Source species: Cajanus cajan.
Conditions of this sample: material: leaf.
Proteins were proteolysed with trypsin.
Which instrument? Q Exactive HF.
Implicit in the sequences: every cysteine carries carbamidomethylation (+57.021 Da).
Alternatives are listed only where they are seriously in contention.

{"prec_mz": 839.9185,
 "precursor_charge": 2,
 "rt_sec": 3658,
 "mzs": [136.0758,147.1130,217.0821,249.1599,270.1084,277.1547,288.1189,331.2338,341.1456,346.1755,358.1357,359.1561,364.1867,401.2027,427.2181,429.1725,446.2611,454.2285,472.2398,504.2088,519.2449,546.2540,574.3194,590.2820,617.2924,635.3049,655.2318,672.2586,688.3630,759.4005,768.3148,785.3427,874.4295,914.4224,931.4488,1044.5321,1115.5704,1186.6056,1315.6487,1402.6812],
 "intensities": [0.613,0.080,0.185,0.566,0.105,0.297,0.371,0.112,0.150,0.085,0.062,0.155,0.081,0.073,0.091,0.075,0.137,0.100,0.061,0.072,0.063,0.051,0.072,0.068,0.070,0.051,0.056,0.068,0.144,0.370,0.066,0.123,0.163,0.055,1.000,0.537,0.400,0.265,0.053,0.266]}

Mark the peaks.
147.1130 y1; 331.2338 y3; 446.2611 y4; 574.3194 y5; 688.3630 y6; 759.4005 y7; 874.4295 y8; 931.4488 y9; 1044.5321 y10; 1115.5704 y11; 1186.6056 y12; 1315.6487 y13; 1402.6812 y14; 277.1547 b2; 364.1867 b3; 635.3049 b6; 914.4224 y9-17; 346.1755 b3-18; 546.2540 b5-18; 617.2924 b6-18; 249.1599 a2; 217.0821 internal SE; 270.1084 internal SEA-18; 288.1189 internal SEA; 358.1357 internal NQD; 359.1561 internal SEAA; 401.2027 internal LSEA; 429.1725 internal DANQ; 136.0758 imm(Y)

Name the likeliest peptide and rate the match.
YLSEAALGDANQDAIK
Conf.: 99%

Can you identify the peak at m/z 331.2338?
m/z 331.2338 is labelled y3, which refers to the last 3 residues (AIK), charge 1+.

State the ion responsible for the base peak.
m/z 931.4488 = y9; the last 9 residues (GDANQDAIK), charge 1+.